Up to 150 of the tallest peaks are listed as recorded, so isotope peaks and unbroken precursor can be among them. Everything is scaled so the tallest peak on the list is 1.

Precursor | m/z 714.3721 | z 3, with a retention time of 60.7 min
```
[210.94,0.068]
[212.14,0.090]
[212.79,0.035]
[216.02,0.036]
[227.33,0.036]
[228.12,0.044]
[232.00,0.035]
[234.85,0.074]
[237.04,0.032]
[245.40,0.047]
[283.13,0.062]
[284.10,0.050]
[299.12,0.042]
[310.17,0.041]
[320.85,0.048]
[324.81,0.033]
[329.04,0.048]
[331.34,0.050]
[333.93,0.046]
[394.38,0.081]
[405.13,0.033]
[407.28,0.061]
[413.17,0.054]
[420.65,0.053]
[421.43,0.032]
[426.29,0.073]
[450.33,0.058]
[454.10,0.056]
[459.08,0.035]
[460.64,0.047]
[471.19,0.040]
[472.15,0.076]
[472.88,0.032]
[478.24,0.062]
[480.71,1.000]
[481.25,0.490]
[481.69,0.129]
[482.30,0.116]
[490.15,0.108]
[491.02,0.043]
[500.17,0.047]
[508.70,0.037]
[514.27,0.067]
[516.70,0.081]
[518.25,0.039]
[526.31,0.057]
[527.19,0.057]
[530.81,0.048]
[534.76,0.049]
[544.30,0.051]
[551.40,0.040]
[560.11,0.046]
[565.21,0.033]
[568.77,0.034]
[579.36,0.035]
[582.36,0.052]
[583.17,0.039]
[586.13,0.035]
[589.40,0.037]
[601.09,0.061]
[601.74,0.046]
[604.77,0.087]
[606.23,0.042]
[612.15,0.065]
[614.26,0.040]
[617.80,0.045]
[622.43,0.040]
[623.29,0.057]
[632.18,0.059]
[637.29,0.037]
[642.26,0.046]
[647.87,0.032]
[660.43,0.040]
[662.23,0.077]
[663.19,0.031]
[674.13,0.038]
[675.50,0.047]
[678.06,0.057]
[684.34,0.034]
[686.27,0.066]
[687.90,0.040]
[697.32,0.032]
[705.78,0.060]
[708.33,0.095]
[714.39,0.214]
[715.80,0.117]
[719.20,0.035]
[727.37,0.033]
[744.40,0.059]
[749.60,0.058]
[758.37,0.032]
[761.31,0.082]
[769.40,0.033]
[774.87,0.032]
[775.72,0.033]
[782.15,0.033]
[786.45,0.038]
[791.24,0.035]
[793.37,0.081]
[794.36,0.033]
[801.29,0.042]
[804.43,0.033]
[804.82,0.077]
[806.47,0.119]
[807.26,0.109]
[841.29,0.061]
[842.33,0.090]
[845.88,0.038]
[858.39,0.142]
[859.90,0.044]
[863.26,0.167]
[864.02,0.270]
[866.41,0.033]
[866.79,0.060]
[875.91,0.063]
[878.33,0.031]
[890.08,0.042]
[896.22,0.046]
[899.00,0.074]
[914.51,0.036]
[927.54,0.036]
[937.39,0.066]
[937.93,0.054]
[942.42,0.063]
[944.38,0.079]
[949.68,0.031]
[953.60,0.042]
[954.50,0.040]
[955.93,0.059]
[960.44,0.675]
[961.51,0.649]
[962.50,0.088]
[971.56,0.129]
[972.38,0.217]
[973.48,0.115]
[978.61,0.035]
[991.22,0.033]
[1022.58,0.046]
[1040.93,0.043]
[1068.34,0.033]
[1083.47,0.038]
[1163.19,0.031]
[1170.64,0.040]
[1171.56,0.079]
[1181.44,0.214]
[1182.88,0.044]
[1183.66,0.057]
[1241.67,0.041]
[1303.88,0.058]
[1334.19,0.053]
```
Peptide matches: {"GKGEGTTLNLPLPGGSGDIAMR": 0.90}
PTMs: none
Formula: C90H153N27O31S
Explained intensity: 25%
Bond coverage: 7 of 21
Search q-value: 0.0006
Neutral mass: 2140.094 Da
Order taken from the database: G1-L8, P11-L12, G14-S16, G17-D18, I19-R22
Assignments:
| m/z | ion |
|---|---|
| 480.71 | y(10)++ |
| 960.44 | y(10) |
| 1181.44 | b(12) |
| 863.26 | y(9) |
| 858.39 | b(9) |
| 971.56 | b(10) |
| 806.47 | y(8) or y(16)++ |
| 490.15 | y(4) |
| 708.33 | prec-H2O+++ |
| 662.23 | y(6) |
| 744.40 | b(8) |
| 491.02 | y(4) isotope |
| 1170.64 | y(12) |
| 663.19 | y(6) isotope |

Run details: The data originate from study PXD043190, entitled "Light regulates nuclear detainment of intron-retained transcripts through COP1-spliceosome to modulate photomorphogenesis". Source organism: Arabidopsis thaliana. Sample conditions: genotype: DCS5 overexpression (YFP tag); treatment: immunoprecipitation bait DCS5 (YFP tag). The proteins had been digested by trypsin. Acquisition: HCD on Orbitrap Fusion. Fragment masses are of low resolution, good to about 0.5 m/z.